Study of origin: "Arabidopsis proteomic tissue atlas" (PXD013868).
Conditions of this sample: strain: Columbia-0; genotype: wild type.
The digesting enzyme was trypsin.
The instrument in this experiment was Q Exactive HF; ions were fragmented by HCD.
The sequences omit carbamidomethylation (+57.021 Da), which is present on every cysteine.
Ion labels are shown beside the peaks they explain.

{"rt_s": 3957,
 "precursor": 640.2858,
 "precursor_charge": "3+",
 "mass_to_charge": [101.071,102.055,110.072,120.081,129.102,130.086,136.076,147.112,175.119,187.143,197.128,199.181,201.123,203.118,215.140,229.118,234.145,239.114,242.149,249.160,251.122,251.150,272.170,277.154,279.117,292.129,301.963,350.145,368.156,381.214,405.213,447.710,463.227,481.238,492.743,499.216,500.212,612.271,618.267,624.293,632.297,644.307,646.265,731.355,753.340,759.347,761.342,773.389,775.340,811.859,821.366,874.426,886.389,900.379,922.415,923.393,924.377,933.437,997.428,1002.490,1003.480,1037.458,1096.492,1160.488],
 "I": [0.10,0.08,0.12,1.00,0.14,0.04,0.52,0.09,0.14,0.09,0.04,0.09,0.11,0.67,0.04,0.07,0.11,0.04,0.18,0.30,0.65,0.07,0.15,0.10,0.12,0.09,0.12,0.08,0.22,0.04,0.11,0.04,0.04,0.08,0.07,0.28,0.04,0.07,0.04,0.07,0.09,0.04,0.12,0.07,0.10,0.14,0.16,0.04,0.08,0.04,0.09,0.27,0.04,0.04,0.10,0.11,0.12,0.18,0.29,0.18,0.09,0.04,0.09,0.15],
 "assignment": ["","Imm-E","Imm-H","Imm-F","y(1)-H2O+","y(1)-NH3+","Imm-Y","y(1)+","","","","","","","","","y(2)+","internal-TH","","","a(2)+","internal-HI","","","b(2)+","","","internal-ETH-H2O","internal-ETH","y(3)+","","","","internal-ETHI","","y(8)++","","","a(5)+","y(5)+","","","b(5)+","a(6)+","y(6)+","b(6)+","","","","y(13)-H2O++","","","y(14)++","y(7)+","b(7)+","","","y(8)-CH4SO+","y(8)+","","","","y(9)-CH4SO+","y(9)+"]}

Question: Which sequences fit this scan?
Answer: FMETHIYPM(+15.99)ENEFSK
Match confidence: 99%
Competing matches: none close
Likely co-fragmented peptide: IYQLEDDLNR/2 at m/z 639.82, with y(1)+ 175.119, b(2)+ 277.154, b(3)+ 405.213, y(5)+ 632.297, y(6)+ 761.342, y(7)+ 874.426, y(8)+ 1002.490